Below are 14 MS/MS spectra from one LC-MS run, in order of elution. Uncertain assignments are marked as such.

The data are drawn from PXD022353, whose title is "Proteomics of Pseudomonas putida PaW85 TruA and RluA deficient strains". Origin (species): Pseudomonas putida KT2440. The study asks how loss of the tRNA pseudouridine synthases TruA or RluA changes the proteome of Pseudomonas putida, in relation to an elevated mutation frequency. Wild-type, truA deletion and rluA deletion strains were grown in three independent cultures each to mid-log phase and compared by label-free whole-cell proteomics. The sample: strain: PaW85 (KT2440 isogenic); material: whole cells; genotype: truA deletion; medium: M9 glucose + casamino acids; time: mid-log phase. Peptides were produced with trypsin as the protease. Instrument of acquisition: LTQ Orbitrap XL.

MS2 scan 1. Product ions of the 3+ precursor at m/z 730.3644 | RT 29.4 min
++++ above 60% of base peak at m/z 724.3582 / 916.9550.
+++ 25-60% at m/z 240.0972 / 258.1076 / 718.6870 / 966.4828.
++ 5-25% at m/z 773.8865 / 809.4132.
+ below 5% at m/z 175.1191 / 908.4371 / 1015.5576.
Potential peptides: {"EQVSQAHQHEGQTGQLKQR": 0.90}
Molecular formula: C89H145N33O32
Bond coverage: 7 of 18
Order taken from the database: E1-Q2, S4-Q5, H7-Q8, H9-E10, G11-Q18
Identified fragments: 175.1191 (y_1), 240.0972 (b_2-H2O), 258.1076 (b_2), 724.3582 (prec-H2O^3), 773.8865 (y_13^2), 809.4132 (y_14^2), 908.4371 (b_8), 916.9550 (y_16^2), 966.4828 (y_17^2), 1015.5576 (y_9)

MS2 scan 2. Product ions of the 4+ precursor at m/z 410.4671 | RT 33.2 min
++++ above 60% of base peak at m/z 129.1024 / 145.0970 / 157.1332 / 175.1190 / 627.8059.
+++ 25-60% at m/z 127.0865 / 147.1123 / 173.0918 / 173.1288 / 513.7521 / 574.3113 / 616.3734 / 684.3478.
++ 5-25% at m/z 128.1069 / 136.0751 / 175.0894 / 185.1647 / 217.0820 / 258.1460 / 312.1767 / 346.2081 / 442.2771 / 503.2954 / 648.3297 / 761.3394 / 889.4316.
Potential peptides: {"VTAIVEHKDANDAQK": 0.99}
Molecular formula: C69H115N21O25
Bond coverage: 7 of 14
Order taken from the database: V1-A3, V5-E6, D9-D12, A13-Q14
Identified fragments: 129.1024 (y_1-H2O), 147.1123 (y_1), 173.1288 (a_2), 258.1460 (y_2-NH3), 346.2081 (y_3), 513.7521 (y_9^2), 627.8059 (y_11^2), 684.3478 (y_12^2), 761.3394 (y_7), 889.4316 (y_8)

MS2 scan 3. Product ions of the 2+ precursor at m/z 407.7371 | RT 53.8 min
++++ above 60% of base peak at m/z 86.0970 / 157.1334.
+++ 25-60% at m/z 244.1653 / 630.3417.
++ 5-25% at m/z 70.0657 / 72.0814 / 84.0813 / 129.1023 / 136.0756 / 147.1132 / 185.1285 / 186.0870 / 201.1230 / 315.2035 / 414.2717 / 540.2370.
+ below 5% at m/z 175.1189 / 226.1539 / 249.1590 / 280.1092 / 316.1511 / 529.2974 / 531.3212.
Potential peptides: {"AITDVAPK": 0.99}
Molecular formula: C36H63N9O12
Bond coverage: 6 of 7
Order taken from the database: A1-I2
Identified fragments: 70.0657 (immonium P), 72.0814 (immonium V), 84.0813 (immonium K-NH3), 86.0970 (immonium L/I), 129.1023 (y_1-H2O), 147.1132 (y_1), 157.1334 (a_2), 185.1285 (b_2), 226.1539 (y_2-H2O), 244.1653 (y_2), 315.2035 (y_3), 316.1511 (internal TDV), 414.2717 (y_4), 529.2974 (y_5), 630.3417 (y_6)

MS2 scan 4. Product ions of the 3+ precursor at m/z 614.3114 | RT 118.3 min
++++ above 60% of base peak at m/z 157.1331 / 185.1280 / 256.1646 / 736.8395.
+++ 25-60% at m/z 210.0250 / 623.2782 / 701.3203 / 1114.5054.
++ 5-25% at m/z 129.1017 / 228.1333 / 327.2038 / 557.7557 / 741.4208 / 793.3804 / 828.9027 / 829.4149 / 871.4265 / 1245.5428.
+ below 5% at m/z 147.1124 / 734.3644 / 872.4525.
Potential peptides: {"ALAIAGVMGGEHSGVNTEK": 0.99}
Molecular formula: C77H129N23O27S
Bond coverage: 9 of 18
Order taken from the database: A1-L2, G6-V7, G9-E11, S13-E18
Identified fragments: 129.1017 (y_1-H2O), 147.1124 (y_1), 157.1331 (a_2), 185.1280 (b_2), 228.1333 (internal AGV), 256.1646 (b_3), 557.7557 (y_11^2), 623.2782 (y_12^2), 701.3203 (y_14^2), 734.3644 (y_7), 736.8395 (y_15^2), 793.3804 (y_16^2), 828.9027 (y_17^2), 871.4265 (y_8), 1114.5054 (y_11), 1245.5428 (y_12)

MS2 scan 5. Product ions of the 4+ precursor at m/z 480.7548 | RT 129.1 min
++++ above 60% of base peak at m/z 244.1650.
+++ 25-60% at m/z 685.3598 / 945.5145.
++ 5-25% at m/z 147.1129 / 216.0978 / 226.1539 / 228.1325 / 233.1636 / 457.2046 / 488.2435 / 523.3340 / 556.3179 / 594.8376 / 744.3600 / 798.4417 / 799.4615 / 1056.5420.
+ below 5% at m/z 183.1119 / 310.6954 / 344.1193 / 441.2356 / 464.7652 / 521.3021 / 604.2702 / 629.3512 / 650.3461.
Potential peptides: {"LNNDFQFIEVGRKDPK": 0.99}
Molecular formula: C86H134N24O26
Bond coverage: 8 of 15
Order taken from the database: L1-N2, N3-D4, E9-D14
Identified fragments: 147.1129 (y_1), 226.1539 (y_2-H2O), 228.1325 (b_2), 244.1650 (y_2), 344.1193 (internal NND), 457.2046 (b_4), 464.7652 (y_8^2), 521.3021 (y_9^2), 594.8376 (y_10^2), 604.2702 (b_5), 650.3461 (y_11-NH3^2)

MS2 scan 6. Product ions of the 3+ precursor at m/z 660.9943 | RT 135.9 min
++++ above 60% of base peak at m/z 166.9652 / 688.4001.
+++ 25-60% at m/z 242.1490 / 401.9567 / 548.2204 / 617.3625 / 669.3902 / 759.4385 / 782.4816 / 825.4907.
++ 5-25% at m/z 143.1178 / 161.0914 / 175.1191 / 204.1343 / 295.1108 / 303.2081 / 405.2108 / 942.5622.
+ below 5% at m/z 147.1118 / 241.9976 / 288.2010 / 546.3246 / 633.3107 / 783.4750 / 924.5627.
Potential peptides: {"LQYMIANGDDTAAANTLAK": 0.90}
Molecular formula: C84H137N23O30S
Bond coverage: 7 of 18
Order taken from the database: L1-Q2, M4-T11, N15-A18
Identified fragments: 147.1118 (y_1), 242.1490 (b_2), 405.2108 (b_3), 546.3246 (y_5), 617.3625 (y_6), 688.4001 (y_7), 759.4385 (y_8)

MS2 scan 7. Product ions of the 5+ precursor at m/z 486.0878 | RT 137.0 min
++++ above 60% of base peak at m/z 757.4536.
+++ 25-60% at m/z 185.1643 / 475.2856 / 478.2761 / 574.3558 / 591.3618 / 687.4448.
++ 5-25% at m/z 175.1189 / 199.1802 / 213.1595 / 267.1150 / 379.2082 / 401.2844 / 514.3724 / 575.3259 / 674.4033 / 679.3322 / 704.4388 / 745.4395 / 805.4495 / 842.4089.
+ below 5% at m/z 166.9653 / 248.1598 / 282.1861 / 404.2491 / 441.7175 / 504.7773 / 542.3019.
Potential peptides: {"LGHAVILLGSEHEGKVVLVAGVTK": 0.90}
Molecular formula: C110H188N30O31
Bond coverage: 10 of 23
Order taken from the database: L1-A4, G9-V17, G21-V22, T23-K24
Identified fragments: 185.1643 (internal VI-CO), 213.1595 (internal VI), 248.1598 (y_2), 379.2082 (b_4), 404.2491 (y_4), 475.2856 (y_5), 478.2761 (b_5), 574.3558 (y_6), 591.3618 (b_6), 687.4448 (y_7), 704.4388 (b_7), 805.4495 (y_16^2)

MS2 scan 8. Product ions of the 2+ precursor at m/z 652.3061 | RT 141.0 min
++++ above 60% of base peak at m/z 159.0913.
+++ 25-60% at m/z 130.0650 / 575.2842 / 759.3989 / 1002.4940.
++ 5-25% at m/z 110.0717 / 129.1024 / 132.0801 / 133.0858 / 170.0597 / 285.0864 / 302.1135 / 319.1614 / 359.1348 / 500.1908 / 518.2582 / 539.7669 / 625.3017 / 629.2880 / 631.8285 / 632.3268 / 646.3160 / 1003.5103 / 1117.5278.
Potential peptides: {"WDGWLQAQGDK": 0.99}
Molecular formula: C59H82N16O18
Bond coverage: 7 of 10
Order taken from the database: A7-Q8, G9-K11
Identified fragments: 129.1024 (y_1-H2O), 159.0913 (immonium W), 302.1135 (b_2), 319.1614 (y_3), 359.1348 (b_3), 518.2582 (y_5), 629.2880 (y_6-NH3), 646.3160 (y_6), 759.3989 (y_7), 1002.4940 (y_9), 1117.5278 (y_10)

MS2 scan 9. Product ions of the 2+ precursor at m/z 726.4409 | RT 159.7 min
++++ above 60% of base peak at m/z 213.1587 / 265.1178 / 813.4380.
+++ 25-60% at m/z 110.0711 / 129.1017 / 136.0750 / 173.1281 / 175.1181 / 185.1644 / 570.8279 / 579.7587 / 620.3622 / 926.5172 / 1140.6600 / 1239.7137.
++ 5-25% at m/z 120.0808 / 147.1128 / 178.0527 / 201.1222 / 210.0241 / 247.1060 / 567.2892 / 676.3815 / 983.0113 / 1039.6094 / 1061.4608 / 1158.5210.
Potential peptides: {"VLVTLLHEMIKR": 0.99}
Molecular formula: C66H118N18O16S
Bond coverage: 7 of 11
Order taken from the database: V1-L2, E8-K11
Identified fragments: 110.0711 (immonium H), 173.1281 (internal VT-CO), 175.1181 (y_1), 185.1644 (a_2), 201.1222 (internal VT), 213.1587 (b_2), 570.8279 (y_9^2), 620.3622 (y_10^2), 676.3815 (y_5), 813.4380 (y_6), 926.5172 (y_7), 1039.6094 (y_8), 1140.6600 (y_9), 1239.7137 (y_10)

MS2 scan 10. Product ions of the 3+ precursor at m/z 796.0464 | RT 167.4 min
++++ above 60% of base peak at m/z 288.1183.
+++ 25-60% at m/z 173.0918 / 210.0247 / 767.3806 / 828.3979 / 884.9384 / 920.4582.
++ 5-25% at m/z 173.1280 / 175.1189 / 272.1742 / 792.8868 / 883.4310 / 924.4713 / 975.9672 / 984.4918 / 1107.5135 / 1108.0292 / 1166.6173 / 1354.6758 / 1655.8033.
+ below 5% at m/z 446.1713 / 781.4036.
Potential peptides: {"TADMQAIATEGMSQGLDKDYLK": 0.65, "TADMQAIATEGMSQGLDKDYIK": 0.25}
Identified fragments (first sequence): 173.0918 (b_2), 288.1183 (b_3), 446.1713 (internal ADMQ), 781.4036 (y_6), 792.8868 (y_14^2), 828.3979 (y_15^2), 884.9384 (y_16^2), 920.4582 (y_17^2), 975.9672 (y_18-NH3^2), 984.4918 (y_18^2), 1107.5135 (y_20^2), 1166.6173 (y_10), 1354.6758 (y_12), 1655.8033 (y_15)

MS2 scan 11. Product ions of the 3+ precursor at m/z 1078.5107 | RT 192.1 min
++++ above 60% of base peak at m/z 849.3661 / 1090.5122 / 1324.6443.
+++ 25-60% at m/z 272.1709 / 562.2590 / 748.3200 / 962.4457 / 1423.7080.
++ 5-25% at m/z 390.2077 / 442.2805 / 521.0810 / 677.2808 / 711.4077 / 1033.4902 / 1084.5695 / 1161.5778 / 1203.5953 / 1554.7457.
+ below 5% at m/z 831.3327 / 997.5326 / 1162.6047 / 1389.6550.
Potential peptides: {"ELVQQLSAQSPEFDSNADALGALTADGDGASR": 0.90}
Molecular formula: C134H213N39O54
Bond coverage: 13 of 31
Order taken from the database: E1-L6, S7-Q9, P11-A17, D18-A19, G27-D28, G29-R32
Identified fragments: 390.2077 (y_4), 562.2590 (y_6), 677.2808 (y_7), 711.4077 (b_6), 748.3200 (y_8), 849.3661 (y_9), 962.4457 (y_10), 997.5326 (b_9), 1033.4902 (y_11), 1084.5695 (b_10), 1090.5122 (y_12), 1203.5953 (y_13), 1389.6550 (y_15), 1554.7457 (b_14-H2O)

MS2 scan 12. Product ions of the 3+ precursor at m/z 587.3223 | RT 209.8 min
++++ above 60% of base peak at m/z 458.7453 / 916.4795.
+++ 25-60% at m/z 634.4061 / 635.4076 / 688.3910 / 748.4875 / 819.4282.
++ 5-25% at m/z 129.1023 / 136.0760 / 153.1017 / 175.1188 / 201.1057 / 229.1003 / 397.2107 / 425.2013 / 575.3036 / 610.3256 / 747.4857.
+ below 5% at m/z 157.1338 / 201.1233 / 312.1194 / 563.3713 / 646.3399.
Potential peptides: {"VTLSTSGVVPMIDELAK": 0.90}
Molecular formula: C77H134N18O26S
Bond coverage: 6 of 16
Order taken from the database: V1-T2, L3-G7, D13-K17
Identified fragments: 129.1023 (y_1-H2O), 201.1057 (internal PM-CO), 201.1233 (b_2), 229.1003 (internal PM), 458.7453 (y_8^2), 575.3036 (y_5), 646.3399 (b_7), 688.3910 (y_6), 819.4282 (y_7), 916.4795 (y_8)

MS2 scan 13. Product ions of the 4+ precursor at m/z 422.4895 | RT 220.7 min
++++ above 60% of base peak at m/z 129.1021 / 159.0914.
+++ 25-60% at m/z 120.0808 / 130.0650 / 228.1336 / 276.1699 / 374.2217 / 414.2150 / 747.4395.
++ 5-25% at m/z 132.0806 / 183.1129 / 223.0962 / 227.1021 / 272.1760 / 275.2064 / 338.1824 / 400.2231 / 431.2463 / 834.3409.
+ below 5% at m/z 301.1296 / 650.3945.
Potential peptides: {"INWLWINPEVFKK": 0.99}
Molecular formula: C84H123N19O18
Bond coverage: 6 of 12
Order taken from the database: I1-N2, L4-I6, E9-F11
Identified fragments: 120.0808 (immonium F), 129.1021 (y_1-H2O), 159.0914 (immonium W), 227.1021 (internal PE), 228.1336 (b_2), 275.2064 (y_2), 276.1699 (internal FK), 301.1296 (internal NW), 374.2217 (y_6^2), 414.2150 (b_3), 431.2463 (y_7^2), 650.3945 (y_5), 747.4395 (y_6)

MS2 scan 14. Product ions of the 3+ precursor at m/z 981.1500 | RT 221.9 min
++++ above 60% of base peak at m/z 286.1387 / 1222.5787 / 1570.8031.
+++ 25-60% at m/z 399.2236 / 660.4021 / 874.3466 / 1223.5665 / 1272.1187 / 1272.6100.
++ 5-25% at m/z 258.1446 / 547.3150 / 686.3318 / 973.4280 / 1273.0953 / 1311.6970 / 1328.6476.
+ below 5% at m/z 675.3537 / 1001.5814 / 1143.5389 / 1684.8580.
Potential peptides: {"DGILVSASC[Carbamidomethyl]SMHLPEDDLNNILLTSAR": 0.90}
Molecular formula: C123H205N35O44S2
Bond coverage: 8 of 26
Order taken from the database: D1-I3, S6-A7, S8-L13, P14-L18, N19-I21, L23-R27
Identified fragments: 258.1446 (a_3), 286.1387 (b_3), 399.2236 (b_4), 547.3150 (y_5), 660.4021 (y_6), 686.3318 (b_13^2), 1001.5814 (y_9), 1143.5389 (y_20^2), 1222.5787 (y_22^2), 1272.1187 (y_23^2), 1272.6100 (y_23^2 M+1), 1328.6476 (y_24^2), 1570.8031 (y_14)